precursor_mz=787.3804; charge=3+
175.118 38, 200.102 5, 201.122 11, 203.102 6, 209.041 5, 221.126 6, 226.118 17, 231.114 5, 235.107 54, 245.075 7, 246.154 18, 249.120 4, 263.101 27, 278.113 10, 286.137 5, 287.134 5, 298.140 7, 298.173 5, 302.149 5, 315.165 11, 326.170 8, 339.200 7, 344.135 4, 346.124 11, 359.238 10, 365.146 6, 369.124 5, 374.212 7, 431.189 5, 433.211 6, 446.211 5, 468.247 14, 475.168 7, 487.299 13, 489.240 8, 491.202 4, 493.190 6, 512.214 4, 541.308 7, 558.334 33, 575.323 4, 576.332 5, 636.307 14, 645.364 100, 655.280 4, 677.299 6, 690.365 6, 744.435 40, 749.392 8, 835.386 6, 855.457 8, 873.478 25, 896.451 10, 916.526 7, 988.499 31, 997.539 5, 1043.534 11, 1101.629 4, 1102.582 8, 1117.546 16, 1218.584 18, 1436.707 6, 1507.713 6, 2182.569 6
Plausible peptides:
1. DFYNSLLAAFTEDEVSAQLAR 99%
Modified residues: none
Molecular formula: C105H158N26O36
Theoretical neutral mass: 2359.1332 Da
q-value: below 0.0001
From protein: Methyltransferase domain-containing protein (NITMOv2_1081, A0A0K2GAA0)
Organism: Nitrospira moscoviensis
Order taken from the database: D1-F2, Y3-L7, A9-F10
Assignments: 645.364 y6; 235.107 a2; 744.435 y7; 175.118 y1; 558.334 y5; 988.499 y9; 263.101 b2; 873.478 y8; 246.154 y2; 1218.584 y11; 1117.546 y10; 487.299 y4; 346.124 internal TED; 315.165 internal NSL; 201.122 internal SL; 278.113 internal YN; 359.238 y3; 855.457 y8-H2O; 245.075 internal ED; 541.308 y5-NH3; 475.168 internal TEDE; 835.386 b7-H2O; 493.190 internal FTED; 221.126 internal FT-CO; 1507.713 y14; 365.146 internal YNS; 1436.707 y13; 200.102 internal AQ; 287.134 internal SAQ; 512.214 internal FYNS; 249.120 internal FT

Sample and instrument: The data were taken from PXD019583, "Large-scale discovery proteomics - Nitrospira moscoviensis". The sample was prepared from Nitrospira moscoviensis. Sample details: run type: fraction series; strain: M-1; genome: NZ_CP011801.1; material: cells; medium: NOB mineral salts medium with nitrite; setting: membrane bioreactor, steady state; extract: soluble protein fraction, high pH reversed-phase fractionated; fraction: high pH fraction 6. The sample was digested using trypsin. These spectra were measured on Q Exactive.